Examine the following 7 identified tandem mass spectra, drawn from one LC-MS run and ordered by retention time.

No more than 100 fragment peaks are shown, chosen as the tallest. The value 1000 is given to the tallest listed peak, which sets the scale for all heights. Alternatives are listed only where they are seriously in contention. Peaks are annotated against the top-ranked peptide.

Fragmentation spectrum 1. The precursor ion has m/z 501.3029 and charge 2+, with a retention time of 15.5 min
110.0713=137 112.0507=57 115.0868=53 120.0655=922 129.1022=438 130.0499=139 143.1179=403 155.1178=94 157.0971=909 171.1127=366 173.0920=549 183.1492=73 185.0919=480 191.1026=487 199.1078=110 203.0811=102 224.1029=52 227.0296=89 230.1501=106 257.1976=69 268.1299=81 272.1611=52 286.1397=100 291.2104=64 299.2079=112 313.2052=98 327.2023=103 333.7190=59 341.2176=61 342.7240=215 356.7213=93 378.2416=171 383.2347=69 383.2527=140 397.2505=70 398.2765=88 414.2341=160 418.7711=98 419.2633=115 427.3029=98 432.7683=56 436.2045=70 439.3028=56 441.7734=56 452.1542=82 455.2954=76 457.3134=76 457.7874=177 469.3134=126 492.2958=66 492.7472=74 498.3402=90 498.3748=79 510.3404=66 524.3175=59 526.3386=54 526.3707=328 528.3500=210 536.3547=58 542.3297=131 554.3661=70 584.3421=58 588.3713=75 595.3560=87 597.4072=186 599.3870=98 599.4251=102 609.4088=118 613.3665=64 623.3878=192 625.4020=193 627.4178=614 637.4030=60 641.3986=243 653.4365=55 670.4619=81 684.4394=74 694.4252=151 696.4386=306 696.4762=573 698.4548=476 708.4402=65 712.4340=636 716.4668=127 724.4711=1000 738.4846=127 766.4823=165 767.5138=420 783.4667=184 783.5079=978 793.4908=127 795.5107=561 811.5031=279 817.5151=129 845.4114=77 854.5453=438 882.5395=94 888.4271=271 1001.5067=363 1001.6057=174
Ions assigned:
120.07,y1
191.10,y2
588.37,y6
716.47,y7
817.52,y8
457.79,y9²⁺
185.09,b2
286.14,b3
414.23,b4
542.33,b5
641.40,b6
712.43,b7
356.72,b7²⁺
811.50,b8
882.54,b9
441.77,b9²⁺
173.09,y2-H2O
272.16,y3-H2O
698.45,y7-H2O
268.13,b3-H2O
524.32,b5-H2O
623.39,b6-H2O
694.43,b7-H2O
793.49,b8-H2O
397.25,b8-H2O²⁺
432.77,b9-H2O²⁺
157.10,a2
684.44,a7
783.51,a8
854.55,a9
492.30,precursor-H2O²⁺
1001.61,precursor
299.21,KVA internal
327.20,PTK internal
341.22,VAVA internal
398.28,KVAV internal
427.30,KKVA internal
455.30,PTKK internal
457.31,TKKV internal
554.37,PTKKV internal
625.40,PTKKVA internal
Call: SPTKKVAVAT (confident)
Matched intensity: 48%; Source protein: Nucleolin (NCL, P19338); Observed mass: 1000.591 Da; Residues the ladder does not order: none

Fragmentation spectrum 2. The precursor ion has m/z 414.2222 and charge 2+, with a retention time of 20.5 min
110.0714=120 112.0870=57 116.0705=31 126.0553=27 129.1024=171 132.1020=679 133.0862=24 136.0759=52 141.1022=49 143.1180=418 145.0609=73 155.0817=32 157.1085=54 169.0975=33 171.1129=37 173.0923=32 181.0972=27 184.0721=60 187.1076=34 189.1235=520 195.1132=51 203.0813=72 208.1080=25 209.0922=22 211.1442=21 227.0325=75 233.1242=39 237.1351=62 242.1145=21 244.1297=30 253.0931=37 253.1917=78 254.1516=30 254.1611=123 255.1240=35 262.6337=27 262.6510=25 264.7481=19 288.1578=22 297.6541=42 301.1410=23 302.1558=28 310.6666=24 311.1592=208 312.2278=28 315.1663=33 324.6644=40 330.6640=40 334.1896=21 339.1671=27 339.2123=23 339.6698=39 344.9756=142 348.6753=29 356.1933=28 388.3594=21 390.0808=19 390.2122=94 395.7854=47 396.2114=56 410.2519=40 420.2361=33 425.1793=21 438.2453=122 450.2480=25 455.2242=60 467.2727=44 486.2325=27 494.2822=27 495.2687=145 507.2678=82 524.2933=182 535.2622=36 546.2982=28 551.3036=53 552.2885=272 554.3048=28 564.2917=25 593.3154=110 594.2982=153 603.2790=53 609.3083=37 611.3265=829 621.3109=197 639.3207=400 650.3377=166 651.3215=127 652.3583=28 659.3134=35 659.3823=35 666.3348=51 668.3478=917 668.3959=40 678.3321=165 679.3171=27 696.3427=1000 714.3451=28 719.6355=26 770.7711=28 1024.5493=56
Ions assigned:
132.10,y1
189.12,y2
254.16,b2
438.25,b4
495.27,b5
552.29,b6
639.32,b7
696.34,b8
348.68,b8²⁺
171.11,y2-H2O
315.17,y4-H2O
237.14,b2-NH3
334.19,b3-NH3
420.24,b4-H2O
535.26,b6-NH3
621.31,b7-H2O
311.16,b7-H2O²⁺
678.33,b8-H2O
679.32,b8-NH3
339.67,b8-H2O²⁺
410.25,a4
467.27,a5
524.29,a6
611.33,a7
668.35,a8
145.06,SG internal
195.11,PP internal
242.11,PSG internal
339.17,PPSG internal
112.09,immonium R-NH3
Call: RPPSGGSGL (confident)
Matched intensity: 63%; Source protein: Methyl-CpG-binding domain protein 2 (MBD2, Q9UBB5); Observed mass: 826.430 Da; Residues the ladder does not order: R1-P2, P3-S4

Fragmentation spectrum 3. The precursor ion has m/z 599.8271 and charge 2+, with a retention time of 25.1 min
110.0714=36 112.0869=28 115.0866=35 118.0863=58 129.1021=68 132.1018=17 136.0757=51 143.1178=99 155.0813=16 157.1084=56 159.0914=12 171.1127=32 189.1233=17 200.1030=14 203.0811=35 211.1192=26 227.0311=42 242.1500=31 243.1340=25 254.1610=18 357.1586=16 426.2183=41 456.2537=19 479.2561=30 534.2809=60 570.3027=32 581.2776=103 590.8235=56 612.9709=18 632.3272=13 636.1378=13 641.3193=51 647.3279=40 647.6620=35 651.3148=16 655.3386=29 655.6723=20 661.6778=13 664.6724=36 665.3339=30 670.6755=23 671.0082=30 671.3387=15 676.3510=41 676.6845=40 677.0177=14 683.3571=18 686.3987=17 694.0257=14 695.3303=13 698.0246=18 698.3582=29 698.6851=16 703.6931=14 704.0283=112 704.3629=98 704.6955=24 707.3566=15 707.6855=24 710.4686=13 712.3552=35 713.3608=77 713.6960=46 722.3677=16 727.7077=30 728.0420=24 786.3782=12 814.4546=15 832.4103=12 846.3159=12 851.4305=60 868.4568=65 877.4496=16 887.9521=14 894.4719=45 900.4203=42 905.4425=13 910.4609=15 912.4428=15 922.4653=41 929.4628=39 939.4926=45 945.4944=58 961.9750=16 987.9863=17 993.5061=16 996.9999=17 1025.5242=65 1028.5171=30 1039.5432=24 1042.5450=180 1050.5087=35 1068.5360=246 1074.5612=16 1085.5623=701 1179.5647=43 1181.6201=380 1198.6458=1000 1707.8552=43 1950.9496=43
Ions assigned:
132.10,y1
686.40,y6
814.45,y7
945.49,y8
1042.55,y9
254.16,b2
641.32,b5
712.36,b6
868.46,b7
939.49,b8
534.28,b9²⁺
242.15,y2-H2O
243.13,y2-NH3
1025.52,y9-NH3
695.33,b6-NH3
851.43,b7-NH3
426.22,b7-NH3²⁺
922.47,b8-NH3
590.82,precursor-H2O²⁺
1198.65,precursor
112.09,immonium R-NH3
Call: RPMQQARAQL (confident)
Matched intensity: 34%; Source protein: Kelch domain-containing protein 7B (KLHDC7B, Q96G42); Observed mass: 1197.640 Da; Residues the ladder does not order: none

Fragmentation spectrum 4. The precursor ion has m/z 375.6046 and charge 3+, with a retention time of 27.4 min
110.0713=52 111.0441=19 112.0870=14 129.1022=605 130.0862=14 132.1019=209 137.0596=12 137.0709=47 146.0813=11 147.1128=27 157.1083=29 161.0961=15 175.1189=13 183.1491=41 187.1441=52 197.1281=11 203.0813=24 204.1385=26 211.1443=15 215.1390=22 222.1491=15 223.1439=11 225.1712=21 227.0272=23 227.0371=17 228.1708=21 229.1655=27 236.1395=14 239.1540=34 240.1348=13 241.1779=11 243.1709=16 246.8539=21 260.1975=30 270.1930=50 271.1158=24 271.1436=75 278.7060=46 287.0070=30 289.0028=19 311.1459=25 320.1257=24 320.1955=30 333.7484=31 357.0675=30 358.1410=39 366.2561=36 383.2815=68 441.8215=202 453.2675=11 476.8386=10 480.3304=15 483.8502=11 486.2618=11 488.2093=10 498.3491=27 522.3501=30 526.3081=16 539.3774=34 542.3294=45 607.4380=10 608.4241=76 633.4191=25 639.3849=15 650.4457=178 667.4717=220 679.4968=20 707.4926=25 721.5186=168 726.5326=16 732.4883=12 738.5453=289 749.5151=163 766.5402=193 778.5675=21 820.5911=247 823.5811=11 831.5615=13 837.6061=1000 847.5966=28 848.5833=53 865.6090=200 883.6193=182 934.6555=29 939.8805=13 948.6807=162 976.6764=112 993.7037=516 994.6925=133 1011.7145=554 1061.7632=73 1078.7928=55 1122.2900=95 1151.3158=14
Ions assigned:
132.10,y1
260.20,y2
270.19,b2
539.38,b4
667.47,b5
766.54,b6
865.61,b7
993.70,b8
243.17,y2-NH3
522.35,b4-NH3
650.45,b5-NH3
749.52,b6-NH3
847.60,b7-H2O
848.58,b7-NH3
976.68,b8-NH3
738.55,a6
112.09,immonium R-NH3
Call: RIIRKVVKL (confident)
Matched intensity: 32%; Source protein: RNA cytidine acetyltransferase (NAT10, Q9H0A0); Observed mass: 1123.792 Da; Residues the ladder does not order: R1-I2, I3-R4

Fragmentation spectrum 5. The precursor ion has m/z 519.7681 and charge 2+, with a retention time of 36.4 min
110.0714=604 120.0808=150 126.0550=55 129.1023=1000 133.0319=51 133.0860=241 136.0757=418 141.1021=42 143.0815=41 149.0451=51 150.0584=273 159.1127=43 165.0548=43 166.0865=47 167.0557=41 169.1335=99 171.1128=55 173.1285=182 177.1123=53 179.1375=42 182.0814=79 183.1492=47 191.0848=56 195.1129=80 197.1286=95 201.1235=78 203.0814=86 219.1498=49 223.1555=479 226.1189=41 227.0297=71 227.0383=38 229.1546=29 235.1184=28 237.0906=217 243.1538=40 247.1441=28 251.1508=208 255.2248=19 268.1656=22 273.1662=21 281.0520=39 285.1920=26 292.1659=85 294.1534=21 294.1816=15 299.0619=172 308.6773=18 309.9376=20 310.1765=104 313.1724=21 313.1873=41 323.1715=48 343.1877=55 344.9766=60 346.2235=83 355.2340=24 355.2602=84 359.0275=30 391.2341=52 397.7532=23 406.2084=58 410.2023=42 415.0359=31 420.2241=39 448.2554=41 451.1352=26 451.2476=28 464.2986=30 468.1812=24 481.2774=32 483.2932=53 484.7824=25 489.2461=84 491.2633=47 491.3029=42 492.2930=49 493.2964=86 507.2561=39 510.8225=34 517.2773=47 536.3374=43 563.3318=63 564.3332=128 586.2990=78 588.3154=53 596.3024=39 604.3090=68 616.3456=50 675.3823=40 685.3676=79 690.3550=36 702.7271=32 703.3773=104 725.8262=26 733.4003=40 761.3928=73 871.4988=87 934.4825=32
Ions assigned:
150.06,y1
237.09,y2
197.13,b2
294.18,b3
391.23,b4
616.35,b6
703.38,b7
685.37,b7-H2O
169.13,a2
675.38,a7
Call: VPPPPQSVSM (fairly confident)
Matched intensity: 12%; Source protein: SHC-transforming protein 1 (SHC1, P29353); Observed mass: 1037.522 Da; Residues the ladder does not order: V1-P2, P5-Q6

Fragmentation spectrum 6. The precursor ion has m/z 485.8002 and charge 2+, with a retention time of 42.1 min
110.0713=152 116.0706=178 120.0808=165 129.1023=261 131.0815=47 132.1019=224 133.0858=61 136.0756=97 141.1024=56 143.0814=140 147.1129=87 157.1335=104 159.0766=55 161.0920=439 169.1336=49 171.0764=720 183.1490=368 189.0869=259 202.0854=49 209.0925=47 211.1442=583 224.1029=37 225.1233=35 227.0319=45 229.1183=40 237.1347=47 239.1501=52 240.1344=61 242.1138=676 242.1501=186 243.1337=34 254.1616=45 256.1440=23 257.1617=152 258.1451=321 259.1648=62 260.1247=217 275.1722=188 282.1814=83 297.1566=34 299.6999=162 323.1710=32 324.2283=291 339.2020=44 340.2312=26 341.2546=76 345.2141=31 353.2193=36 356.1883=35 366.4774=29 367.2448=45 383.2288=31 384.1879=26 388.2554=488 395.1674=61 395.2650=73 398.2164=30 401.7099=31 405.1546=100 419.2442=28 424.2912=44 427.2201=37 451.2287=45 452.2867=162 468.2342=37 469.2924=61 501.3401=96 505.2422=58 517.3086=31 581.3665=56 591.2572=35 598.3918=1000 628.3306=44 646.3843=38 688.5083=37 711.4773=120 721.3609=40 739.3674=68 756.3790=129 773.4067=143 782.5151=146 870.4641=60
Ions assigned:
147.11,y1
275.17,y2
388.26,y3
501.34,y4
598.39,y5
299.70,y5²⁺
711.48,y6
782.52,y7
189.09,b2
260.12,b3
129.10,y1-H2O
257.16,y2-H2O
258.15,y2-NH3
581.37,y5-NH3
171.08,b2-H2O
242.11,b3-H2O
161.09,a2
131.08,SA-CO internal
159.08,SA internal
183.15,LP-CO internal
211.14,LP internal
242.15,IQ internal
282.18,ALP internal
324.23,LPI internal
395.27,ALPI internal
452.29,PIIQ internal
Call: TSALPIIQK (confident)
Matched intensity: 68%; Source protein: Perilipin-2 (PLIN2, Q99541); Observed mass: 969.586 Da; Residues the ladder does not order: T1-S2

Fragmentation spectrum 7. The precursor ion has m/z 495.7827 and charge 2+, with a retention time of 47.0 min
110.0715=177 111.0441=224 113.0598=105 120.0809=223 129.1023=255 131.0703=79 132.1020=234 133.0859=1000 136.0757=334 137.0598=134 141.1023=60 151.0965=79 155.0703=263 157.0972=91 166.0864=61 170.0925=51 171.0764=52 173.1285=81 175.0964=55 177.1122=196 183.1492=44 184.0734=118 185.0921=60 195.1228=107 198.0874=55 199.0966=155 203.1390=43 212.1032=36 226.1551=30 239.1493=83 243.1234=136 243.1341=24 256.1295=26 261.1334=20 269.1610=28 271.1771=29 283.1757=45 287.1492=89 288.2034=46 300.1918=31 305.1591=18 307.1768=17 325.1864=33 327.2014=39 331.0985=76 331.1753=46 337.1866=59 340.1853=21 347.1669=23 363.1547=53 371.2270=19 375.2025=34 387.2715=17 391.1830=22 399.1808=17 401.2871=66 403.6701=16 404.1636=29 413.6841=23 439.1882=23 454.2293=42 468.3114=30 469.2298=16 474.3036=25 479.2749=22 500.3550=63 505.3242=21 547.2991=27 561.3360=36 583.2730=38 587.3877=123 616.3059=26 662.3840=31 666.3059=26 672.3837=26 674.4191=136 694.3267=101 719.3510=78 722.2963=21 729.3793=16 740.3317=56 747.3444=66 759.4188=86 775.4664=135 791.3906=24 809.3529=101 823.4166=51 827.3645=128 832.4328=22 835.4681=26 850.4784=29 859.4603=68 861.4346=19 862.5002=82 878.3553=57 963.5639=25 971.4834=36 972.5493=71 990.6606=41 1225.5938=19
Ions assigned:
132.10,y1
288.20,y2
401.29,y3
500.36,y4
587.39,y5
674.42,y6
775.47,y7
862.50,y8
859.46,b8
271.18,y2-NH3
198.09,b2-H2O
Call: QSTSSVIRL (fairly confident)
Matched intensity: 14%; Source protein: Hairy/enhancer-of-split related with YRPW motif protein 2 (HEY2, Q9UBP5); Observed mass: 989.551 Da; Residues the ladder does not order: none

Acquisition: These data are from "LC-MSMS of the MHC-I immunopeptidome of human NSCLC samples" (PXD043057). Taxonomy: Homo sapiens. Conditions of this sample: material: lung tumor tissue; clinical group: non-small cell lung carcinoma; extract: MHC class I immunoprecipitation (W6/32), eluted peptides. Peptides analyzed as is, no protease digest. MS used: orbitrap.